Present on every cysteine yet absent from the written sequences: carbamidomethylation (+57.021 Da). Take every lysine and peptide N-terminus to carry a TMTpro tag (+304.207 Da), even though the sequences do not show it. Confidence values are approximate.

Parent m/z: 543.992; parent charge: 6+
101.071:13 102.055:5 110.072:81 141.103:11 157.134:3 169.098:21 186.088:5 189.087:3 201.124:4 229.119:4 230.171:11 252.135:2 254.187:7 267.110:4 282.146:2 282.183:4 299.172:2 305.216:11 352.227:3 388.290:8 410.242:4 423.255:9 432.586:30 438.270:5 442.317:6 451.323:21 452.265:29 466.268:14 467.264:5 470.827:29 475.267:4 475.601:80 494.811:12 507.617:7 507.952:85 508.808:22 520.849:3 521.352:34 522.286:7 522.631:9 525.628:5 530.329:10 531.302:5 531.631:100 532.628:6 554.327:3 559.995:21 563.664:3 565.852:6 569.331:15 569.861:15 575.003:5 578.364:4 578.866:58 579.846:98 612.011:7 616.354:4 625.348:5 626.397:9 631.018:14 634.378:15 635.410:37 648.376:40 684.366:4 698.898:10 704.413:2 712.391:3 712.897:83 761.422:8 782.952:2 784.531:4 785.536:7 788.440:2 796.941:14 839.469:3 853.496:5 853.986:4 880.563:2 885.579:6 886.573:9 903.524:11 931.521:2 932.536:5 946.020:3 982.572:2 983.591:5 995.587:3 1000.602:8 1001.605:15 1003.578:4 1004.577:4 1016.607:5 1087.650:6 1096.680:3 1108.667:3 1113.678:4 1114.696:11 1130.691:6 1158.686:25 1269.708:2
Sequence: RLEAELAAHEPAIQGVLDTGKK
How sure: confident, 99%
Not ruled out: n/a
Mods: only the fixed ones | Chemical formula: C126[13C]21H247N33[15N]6O42 | Monoisotopic mass: 3257.8917 Da | Cleavages seen: 18 of 21 | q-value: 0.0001 | Protein: Spectrin alpha chain, non-erythrocytic 1 (Sptan1, P16546) | Precursor neutral mass: 3257.908 Da | Residues whose order the peaks leave open: R1-E3, A4-E5
What each peak is: y1 = 451.32 | y2^2 = 442.32 | y3^2 = 470.83 | y4^2 = 521.35 | y5^2 = 578.87 | y6^2 = 635.41 | b3^2 = 352.23 | b5 = 903.52 | b5^2 = 452.27 | b6 = 1016.61 | b6^2 = 508.81 | b7 = 1087.65 | b8 = 1158.69 | b8^2 = 579.85 | b9^2 = 648.38 | b9^3 = 432.59 | b10^2 = 712.90 | b10^3 = 475.60 | b11^2 = 761.42 | b11^3 = 507.95 | b12^2 = 796.94 | b12^3 = 531.63 | b13^3 = 569.33 | b14^3 = 612.01 | b15^2 = 946.02 | b15^3 = 631.02 | y5-H2O^2 = 569.86 | y6-H2O^2 = 626.40 | a8 = 1130.69 | internal-PA-CO = 141.10 | internal-PA = 169.10 | internal-QG = 186.09 | internal-LD-CO = 201.12 | internal-LD = 229.12 | internal-HE = 267.11 | internal-PAI = 282.18 | internal-IQG = 299.17 | internal-PAIQ = 410.24 | internal-PAIQG = 467.26 | Imm-Q = 101.07 | Imm-E = 102.06 | Imm-H = 110.07 | cleaved tag = 305.22

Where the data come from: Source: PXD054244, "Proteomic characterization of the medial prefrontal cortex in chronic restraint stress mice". Organism of origin: Mus musculus. The proteins had been digested by trypsin. The data come from Orbitrap Fusion Lumos.